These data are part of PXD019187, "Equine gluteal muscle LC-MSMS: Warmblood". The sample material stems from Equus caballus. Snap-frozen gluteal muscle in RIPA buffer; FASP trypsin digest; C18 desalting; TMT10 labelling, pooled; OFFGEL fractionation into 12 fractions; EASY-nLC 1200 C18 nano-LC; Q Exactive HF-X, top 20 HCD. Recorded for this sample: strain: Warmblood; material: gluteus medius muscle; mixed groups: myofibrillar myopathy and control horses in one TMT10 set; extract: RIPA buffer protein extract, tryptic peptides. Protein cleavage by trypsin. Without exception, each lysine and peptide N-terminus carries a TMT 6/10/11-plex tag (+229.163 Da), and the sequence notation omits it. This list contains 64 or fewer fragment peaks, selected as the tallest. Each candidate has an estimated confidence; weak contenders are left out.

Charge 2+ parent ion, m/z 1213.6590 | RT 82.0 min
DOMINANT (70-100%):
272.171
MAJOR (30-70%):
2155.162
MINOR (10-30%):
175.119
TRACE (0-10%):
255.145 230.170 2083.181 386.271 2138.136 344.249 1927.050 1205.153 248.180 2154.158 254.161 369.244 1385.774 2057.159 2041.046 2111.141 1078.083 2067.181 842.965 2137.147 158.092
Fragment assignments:
272.171,y2
2155.162,b17
175.119,y1
255.145,y2-NH3
230.170,whole tag
386.271,b1
2138.136,b17-NH3
1927.050,b15
1205.153,precursor-NH3^2
254.161,y2-H2O
1385.774,b10
2041.046,y18
1078.083,b17^2
842.965,b13^2
2137.147,b17-H2O
158.092,y1-NH3
Suggested sequence: RPFTQNLGLEELGIELDPR (good, 90%)
Mods: only the fixed ones
Chemical formula: C105[13C]4H177N28[15N]O33
Calculated monoisotopic mass: 2425.3168 Da
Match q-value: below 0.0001
Protein: Dihydrolipoyl dehydrogenase (DLD, F6U3F1)
Protein positions: 316-334
Species: Equus caballus
Observed mass: 2425.303 Da